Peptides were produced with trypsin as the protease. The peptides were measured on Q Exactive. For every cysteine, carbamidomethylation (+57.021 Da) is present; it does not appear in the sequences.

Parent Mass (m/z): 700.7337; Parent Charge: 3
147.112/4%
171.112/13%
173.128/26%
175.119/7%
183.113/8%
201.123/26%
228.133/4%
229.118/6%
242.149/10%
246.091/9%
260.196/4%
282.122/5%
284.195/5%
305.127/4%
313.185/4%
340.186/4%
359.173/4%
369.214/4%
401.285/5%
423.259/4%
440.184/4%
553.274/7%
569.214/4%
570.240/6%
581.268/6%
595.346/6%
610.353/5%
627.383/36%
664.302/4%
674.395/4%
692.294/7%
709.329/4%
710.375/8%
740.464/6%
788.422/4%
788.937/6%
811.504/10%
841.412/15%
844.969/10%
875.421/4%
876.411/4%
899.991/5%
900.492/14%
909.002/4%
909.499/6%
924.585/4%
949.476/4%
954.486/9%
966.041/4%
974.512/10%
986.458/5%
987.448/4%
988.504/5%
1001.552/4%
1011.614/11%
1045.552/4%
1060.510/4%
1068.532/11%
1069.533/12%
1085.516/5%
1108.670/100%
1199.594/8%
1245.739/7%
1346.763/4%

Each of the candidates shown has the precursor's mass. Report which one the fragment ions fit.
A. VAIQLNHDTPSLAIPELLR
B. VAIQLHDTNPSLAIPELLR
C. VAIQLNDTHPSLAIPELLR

Option C. Matched fragment ions of the b and y series: 13 for A, 13 for B and 15 for C.

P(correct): 99%
Fragment assignments:
y1: 175.119
y3: 401.285
y5: 627.383
y6: 740.464
y7: 811.504
y8: 924.585
y9: 1011.614
y10: 1108.670
y11: 1245.739
y12: 1346.763
y14^2: 788.422
y15^2: 844.969
y16^2: 909.002
b2: 171.112
b3: 284.195
y5-17: 610.353
y16-18^2: 899.991
y16-17^2: 900.492
b9-18: 974.512
internal-SL-28: 173.128
internal-SL-18: 183.113
internal-SL: 201.123
internal-LN: 228.133
internal-IQ: 242.149
internal-AIQ: 313.185
internal-IPE: 340.186
internal-PSLA: 369.214
y16^2 iso1: 909.499